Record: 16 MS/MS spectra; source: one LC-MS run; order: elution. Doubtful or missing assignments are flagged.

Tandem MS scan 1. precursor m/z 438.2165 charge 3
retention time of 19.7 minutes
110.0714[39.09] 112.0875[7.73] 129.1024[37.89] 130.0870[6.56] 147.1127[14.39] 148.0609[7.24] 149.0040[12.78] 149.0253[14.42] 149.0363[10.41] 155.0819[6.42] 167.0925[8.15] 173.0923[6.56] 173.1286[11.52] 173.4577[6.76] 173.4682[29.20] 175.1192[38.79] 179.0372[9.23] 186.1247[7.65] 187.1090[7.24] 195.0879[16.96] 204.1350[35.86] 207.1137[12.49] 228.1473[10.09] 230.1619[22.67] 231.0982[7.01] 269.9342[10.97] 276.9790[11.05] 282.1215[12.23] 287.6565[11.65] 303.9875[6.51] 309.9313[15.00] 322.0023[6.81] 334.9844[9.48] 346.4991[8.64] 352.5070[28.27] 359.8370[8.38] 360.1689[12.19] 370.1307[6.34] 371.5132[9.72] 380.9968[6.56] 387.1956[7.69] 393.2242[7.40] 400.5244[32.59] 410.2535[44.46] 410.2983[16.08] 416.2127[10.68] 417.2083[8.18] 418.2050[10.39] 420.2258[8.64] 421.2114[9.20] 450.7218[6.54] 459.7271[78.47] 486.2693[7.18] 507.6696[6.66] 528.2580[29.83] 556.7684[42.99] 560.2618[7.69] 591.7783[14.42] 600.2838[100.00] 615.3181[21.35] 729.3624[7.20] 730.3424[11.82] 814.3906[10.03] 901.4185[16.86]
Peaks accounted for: nothing assigned
Suggested sequence: unassigned
Measured neutral mass: 1311.628 Da

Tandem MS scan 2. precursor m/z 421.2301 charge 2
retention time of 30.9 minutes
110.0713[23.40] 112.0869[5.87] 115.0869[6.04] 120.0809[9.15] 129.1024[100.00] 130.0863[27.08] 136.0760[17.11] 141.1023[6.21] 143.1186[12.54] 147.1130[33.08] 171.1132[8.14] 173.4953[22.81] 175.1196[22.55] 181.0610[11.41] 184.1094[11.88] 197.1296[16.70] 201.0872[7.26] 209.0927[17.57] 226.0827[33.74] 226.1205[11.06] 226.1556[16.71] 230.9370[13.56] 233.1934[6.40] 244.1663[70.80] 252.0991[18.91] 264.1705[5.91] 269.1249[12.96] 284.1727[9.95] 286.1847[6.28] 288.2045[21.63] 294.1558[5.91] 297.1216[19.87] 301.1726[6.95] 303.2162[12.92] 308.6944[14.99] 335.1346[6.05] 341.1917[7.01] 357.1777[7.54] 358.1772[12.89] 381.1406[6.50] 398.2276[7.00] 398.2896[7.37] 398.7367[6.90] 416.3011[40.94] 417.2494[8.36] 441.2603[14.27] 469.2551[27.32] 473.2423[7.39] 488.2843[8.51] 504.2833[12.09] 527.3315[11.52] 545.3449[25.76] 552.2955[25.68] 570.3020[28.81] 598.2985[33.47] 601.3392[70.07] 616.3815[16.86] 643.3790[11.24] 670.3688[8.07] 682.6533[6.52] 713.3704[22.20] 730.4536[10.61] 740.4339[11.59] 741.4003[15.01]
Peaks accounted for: y1 147.1130, y2 303.2162, y3 416.3011, y4 545.3449, y5 616.3815, y5++ 308.6944, b2 226.0827, b3 297.1216, y1-H2O 129.1024, y1-NH3 130.0863, y3-H2O 398.2896, y4-H2O 527.3315, y4-H2O++ 264.1705, a3 269.1249, immonium R-NH3 112.0869
Suggested sequence: (pyro)-QNAELRK (prob. 80%); or something else (prob. 20%)
Measured neutral mass: 840.446 Da

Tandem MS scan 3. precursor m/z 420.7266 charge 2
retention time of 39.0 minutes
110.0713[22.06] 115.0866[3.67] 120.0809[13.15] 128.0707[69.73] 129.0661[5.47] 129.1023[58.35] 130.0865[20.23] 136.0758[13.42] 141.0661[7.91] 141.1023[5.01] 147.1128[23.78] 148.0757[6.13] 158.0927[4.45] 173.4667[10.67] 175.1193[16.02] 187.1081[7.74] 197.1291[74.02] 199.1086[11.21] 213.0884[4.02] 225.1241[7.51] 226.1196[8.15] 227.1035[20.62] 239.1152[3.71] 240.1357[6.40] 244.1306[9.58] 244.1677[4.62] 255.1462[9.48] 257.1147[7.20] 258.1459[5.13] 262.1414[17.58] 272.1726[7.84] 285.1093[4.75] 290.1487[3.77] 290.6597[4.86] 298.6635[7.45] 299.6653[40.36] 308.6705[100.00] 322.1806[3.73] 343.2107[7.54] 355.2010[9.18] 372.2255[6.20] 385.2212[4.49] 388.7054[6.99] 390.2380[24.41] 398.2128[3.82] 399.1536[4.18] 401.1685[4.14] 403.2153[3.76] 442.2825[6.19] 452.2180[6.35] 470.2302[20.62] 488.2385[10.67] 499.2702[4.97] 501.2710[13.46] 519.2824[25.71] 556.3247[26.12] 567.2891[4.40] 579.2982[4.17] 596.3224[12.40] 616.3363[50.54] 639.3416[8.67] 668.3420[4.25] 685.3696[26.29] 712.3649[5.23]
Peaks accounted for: y1 147.1128, y2 262.1414, y3 390.2380, y4 519.2824, y5 616.3363, y5++ 308.6705, b2 225.1241, b3 322.1806, y1-H2O 129.1023, y1-NH3 130.0865, y2-H2O 244.1306, y3-H2O 372.2255, y4-H2O 501.2710, y5-H2O++ 299.6653, a2 197.1291, internal-PE-CO 199.1086, internal-PE 227.1035, internal-EK-H2O 240.1357, internal-EK 258.1459, internal-PEK 355.2010, internal-PEKD 470.2302
Suggested sequence: (pyro)-QLPEKDK (prob. 85%); or something else (prob. 15%)
Elemental formula: C37H61N9O13; Cleavages seen: 5 of 6; Measured neutral mass: 839.439 Da

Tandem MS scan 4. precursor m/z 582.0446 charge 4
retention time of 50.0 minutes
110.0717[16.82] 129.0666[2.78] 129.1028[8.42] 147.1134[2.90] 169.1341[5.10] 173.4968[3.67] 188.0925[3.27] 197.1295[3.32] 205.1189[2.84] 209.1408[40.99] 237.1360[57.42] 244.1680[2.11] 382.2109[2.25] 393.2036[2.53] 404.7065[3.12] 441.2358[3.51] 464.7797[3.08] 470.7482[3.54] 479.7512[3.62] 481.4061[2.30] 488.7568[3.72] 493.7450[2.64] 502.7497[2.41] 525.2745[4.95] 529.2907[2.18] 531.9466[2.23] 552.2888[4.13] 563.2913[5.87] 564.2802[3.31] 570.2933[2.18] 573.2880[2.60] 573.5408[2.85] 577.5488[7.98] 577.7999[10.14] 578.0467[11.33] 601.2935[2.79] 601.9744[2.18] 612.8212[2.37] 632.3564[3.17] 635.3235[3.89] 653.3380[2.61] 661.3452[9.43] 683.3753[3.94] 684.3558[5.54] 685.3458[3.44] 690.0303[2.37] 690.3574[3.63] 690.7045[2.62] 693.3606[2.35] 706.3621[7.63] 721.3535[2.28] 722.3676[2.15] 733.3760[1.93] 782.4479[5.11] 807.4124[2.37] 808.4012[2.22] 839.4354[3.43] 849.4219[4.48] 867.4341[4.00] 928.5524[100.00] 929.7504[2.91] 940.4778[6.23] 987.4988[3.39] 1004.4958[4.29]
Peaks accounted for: nothing assigned
Suggested sequence: none found
Measured neutral mass: 2324.149 Da

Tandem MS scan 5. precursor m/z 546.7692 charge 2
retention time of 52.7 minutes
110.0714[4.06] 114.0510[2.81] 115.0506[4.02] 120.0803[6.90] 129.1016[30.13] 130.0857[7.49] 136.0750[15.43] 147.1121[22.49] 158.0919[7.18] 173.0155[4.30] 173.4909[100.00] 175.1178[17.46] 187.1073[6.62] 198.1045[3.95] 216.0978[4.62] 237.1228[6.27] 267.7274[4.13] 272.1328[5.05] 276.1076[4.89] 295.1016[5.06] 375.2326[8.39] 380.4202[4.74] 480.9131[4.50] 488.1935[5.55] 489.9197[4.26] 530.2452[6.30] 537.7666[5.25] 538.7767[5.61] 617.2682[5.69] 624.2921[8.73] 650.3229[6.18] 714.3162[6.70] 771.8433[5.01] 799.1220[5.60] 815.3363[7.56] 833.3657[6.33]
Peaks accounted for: nothing assigned
Suggested sequence: unknown
Measured neutral mass: 1091.524 Da

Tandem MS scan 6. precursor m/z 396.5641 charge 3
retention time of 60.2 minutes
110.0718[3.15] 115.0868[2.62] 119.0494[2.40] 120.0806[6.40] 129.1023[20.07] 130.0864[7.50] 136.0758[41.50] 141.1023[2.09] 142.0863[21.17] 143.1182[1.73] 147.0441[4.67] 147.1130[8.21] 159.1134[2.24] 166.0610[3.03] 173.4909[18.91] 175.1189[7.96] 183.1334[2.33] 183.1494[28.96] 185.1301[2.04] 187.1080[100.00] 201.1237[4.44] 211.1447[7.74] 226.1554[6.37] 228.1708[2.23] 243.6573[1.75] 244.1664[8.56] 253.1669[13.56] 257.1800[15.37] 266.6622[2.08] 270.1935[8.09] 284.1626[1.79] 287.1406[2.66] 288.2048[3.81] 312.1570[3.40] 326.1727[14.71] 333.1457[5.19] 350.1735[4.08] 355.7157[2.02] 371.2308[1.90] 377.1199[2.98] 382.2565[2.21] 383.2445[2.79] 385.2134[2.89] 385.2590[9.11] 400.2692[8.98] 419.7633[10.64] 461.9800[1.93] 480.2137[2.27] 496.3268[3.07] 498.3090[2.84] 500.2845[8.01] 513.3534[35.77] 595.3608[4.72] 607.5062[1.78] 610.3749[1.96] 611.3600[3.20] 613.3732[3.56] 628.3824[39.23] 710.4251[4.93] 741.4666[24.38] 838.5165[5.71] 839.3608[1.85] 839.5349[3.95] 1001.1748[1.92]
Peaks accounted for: y1 175.1189, y2 288.2048, y4 500.2845, y5 628.3824, y6 741.4666, y6++ 371.2308, y2-H2O 270.1935, y5-H2O 610.3749, y5-NH3 611.3600, immonium F 120.0806
Suggested sequence: (ac)-SFGILKPDLR (prob. 65%); or something else (prob. 35%)
Measured neutral mass: 1186.670 Da

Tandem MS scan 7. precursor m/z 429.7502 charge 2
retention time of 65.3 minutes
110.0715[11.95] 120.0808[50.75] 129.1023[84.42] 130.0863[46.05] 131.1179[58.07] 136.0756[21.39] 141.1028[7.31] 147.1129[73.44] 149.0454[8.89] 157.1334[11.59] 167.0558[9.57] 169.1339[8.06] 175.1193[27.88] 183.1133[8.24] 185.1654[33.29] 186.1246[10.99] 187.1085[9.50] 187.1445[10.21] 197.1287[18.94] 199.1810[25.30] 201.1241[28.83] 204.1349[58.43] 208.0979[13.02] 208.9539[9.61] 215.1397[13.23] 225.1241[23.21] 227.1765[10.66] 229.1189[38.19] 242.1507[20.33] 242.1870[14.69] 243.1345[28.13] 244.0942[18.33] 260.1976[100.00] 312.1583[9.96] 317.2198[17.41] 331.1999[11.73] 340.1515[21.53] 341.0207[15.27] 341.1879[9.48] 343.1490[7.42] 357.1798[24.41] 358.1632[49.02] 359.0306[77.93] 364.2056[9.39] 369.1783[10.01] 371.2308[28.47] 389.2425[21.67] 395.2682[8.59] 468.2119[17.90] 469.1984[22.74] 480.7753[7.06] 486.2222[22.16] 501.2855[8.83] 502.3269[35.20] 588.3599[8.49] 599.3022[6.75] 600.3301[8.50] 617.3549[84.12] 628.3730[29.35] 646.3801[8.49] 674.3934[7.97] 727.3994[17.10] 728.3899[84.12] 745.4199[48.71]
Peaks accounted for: y1 147.1129, y2 260.1976, y3 389.2425, y4 502.3269, y5 617.3549, y6 745.4199, b2 242.1507, b3 357.1798, b5 599.3022, y1-H2O 129.1023, y1-NH3 130.0863, y2-H2O 242.1870, y3-H2O 371.2308, y5-NH3 600.3301, y6-H2O 727.3994, y6-NH3 728.3899, y6-H2O++ 364.2056, b2-NH3 225.1241, b3-NH3 340.1515, internal-DLE 358.1632, internal-QDLE 486.2222
Suggested sequence: LQDLELK (prob. 95%)
Elemental formula: C38H67N9O13; Cleavages seen: 6 of 6; Measured neutral mass: 857.486 Da

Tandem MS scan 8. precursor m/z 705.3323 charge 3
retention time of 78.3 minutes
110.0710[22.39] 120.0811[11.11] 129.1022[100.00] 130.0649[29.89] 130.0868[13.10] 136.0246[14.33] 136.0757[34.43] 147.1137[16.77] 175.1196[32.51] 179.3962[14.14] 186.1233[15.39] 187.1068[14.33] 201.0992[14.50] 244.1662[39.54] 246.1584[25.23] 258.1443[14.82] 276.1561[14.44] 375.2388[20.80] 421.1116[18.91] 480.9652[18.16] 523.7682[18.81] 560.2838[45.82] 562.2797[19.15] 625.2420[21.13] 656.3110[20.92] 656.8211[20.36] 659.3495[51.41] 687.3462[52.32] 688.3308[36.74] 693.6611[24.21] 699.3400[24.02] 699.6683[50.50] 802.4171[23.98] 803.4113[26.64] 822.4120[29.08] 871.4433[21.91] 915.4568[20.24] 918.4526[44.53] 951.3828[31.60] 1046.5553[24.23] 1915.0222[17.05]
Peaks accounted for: nothing assigned
Suggested sequence: none found
Measured neutral mass: 2112.975 Da

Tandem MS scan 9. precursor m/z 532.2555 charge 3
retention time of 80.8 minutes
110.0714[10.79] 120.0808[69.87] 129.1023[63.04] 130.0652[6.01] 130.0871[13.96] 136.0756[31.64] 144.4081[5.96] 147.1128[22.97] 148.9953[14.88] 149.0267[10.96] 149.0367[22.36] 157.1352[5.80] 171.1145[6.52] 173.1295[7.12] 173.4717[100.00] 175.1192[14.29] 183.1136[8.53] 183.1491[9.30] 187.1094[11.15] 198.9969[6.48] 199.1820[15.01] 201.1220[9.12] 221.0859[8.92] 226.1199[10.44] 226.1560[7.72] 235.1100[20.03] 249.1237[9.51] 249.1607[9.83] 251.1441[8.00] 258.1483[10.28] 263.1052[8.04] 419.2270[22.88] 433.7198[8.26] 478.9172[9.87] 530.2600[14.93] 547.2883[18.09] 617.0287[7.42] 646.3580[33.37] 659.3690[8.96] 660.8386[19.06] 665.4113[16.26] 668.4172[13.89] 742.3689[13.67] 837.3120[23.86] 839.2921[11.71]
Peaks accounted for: nothing assigned
Suggested sequence: not identified
Measured neutral mass: 1593.745 Da

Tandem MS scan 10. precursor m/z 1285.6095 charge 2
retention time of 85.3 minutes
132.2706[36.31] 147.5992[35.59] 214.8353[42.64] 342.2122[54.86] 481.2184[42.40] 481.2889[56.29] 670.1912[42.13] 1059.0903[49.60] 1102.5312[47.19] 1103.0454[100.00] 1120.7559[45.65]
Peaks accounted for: nothing assigned
Suggested sequence: not identified
Measured neutral mass: 2569.204 Da

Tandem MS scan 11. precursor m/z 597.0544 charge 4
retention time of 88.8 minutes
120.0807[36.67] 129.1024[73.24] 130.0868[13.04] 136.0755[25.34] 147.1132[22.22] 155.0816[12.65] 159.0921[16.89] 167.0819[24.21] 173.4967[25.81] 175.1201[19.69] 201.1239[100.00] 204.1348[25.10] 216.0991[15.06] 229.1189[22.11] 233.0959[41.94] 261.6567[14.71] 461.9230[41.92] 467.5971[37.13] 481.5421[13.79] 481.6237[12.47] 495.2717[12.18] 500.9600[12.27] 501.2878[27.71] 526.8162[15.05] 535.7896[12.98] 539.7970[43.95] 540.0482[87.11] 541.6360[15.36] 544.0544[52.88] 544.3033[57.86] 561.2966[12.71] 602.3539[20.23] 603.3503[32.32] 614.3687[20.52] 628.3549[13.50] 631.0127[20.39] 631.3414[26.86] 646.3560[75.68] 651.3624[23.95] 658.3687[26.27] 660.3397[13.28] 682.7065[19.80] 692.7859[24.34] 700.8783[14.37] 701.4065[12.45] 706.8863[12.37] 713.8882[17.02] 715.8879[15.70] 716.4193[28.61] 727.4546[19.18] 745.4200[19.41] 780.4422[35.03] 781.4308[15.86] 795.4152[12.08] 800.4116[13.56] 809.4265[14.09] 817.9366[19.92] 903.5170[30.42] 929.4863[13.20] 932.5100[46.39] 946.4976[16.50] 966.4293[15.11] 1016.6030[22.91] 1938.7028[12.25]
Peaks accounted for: nothing assigned
Suggested sequence: not identified
Measured neutral mass: 2384.188 Da

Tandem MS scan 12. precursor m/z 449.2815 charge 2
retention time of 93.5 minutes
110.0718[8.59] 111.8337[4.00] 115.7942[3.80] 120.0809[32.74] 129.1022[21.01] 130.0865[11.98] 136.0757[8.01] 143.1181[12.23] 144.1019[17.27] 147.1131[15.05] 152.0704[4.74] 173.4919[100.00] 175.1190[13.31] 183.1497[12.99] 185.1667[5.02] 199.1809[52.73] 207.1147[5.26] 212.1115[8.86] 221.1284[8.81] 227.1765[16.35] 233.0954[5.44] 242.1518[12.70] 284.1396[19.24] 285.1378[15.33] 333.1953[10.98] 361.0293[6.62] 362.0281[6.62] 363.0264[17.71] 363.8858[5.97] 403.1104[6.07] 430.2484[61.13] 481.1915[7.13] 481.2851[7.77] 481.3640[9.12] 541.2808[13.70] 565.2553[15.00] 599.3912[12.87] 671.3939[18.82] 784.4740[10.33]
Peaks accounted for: y1 147.1131, y2 333.1953, y3 430.2484, y5 671.3939, y6 784.4740, b2 227.1765, y1-H2O 129.1022, y1-NH3 130.0865, y4-NH3 541.2808, a2 199.1809
Suggested sequence: LILQPWK (prob. 85%); or something else (prob. 15%)
Elemental formula: C45H72N10O9; Cleavages seen: 5 of 6; Measured neutral mass: 896.548 Da

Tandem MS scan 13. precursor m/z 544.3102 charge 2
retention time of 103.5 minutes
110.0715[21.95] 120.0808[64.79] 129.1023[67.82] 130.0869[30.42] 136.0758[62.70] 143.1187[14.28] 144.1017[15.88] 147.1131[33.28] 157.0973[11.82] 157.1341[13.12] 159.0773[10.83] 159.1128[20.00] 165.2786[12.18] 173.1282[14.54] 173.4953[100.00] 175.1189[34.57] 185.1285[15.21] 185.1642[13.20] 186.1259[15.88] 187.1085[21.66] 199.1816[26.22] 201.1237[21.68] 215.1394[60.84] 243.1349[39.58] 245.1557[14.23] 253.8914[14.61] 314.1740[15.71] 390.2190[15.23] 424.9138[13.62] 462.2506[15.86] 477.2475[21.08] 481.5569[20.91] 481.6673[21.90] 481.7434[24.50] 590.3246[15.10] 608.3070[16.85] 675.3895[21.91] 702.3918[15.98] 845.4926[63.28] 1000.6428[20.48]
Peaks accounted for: y1 147.1131, y3 390.2190, y4 477.2475, y5 590.3246, y8 845.4926, b2 243.1349, b3 314.1740, y1-H2O 129.1023, y1-NH3 130.0869, a2 215.1394
Suggested sequence: LEAAILSGWK (prob. 90%)
Elemental formula: C51H82N12O14; Cleavages seen: 6 of 9; Measured neutral mass: 1086.606 Da

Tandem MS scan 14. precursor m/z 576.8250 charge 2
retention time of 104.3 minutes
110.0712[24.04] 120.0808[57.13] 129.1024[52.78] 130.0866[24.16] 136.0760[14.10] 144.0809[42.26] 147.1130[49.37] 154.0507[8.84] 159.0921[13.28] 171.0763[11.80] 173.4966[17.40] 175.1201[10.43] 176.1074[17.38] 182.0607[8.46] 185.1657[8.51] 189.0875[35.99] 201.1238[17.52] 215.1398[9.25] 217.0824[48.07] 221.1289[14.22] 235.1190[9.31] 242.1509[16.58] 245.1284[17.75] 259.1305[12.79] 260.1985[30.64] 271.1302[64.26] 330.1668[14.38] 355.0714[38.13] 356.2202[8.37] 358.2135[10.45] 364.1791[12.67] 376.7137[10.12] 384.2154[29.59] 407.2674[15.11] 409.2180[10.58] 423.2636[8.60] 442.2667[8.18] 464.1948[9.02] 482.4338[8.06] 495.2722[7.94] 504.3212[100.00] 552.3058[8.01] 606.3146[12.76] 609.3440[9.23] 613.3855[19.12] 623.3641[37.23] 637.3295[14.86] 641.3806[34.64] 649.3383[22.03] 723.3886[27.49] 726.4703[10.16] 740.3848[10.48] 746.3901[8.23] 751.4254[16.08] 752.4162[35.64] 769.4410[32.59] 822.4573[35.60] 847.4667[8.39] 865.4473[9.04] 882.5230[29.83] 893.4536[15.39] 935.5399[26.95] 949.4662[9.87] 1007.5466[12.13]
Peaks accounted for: nothing assigned
Suggested sequence: unknown
Measured neutral mass: 1151.635 Da

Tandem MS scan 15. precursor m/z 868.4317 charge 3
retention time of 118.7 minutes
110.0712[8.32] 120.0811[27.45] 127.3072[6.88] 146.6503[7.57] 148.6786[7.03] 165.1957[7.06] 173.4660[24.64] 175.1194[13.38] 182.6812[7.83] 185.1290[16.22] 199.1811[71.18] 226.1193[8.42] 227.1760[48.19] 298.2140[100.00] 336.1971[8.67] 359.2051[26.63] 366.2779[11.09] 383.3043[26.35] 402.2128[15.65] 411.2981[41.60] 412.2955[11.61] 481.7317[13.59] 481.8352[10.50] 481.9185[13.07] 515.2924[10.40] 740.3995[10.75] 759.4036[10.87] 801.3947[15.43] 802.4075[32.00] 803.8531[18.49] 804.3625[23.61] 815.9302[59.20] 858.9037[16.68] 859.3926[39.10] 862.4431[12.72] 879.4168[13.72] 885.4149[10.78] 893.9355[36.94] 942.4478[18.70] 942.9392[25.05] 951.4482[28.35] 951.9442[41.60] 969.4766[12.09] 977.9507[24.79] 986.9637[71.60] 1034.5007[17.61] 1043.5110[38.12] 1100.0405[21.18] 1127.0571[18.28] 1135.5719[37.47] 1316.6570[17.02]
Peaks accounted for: nothing assigned
Suggested sequence: no peptide assigned
Measured neutral mass: 2602.273 Da

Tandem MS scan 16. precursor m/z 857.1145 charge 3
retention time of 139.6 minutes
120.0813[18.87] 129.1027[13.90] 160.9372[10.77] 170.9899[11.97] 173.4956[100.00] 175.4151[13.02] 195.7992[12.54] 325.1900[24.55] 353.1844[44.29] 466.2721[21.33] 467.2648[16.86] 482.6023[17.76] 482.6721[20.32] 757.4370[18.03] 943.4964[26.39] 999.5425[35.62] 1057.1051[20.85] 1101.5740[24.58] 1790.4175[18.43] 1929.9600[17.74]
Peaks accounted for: nothing assigned
Suggested sequence: no confident match
Measured neutral mass: 2568.322 Da

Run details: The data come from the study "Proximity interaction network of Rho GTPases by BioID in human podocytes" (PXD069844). Origin (species): Homo sapiens. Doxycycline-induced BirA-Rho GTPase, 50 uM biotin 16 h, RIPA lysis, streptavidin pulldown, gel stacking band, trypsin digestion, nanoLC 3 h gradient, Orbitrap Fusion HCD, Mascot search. Recorded for this sample: material: immortalized podocytes, streptavidin pulldown; treatment: BioID bait Cdc42; genotype: wild type. Protease for the digest: trypsin. The experiment used Orbitrap Fusion as its mass spectrometer.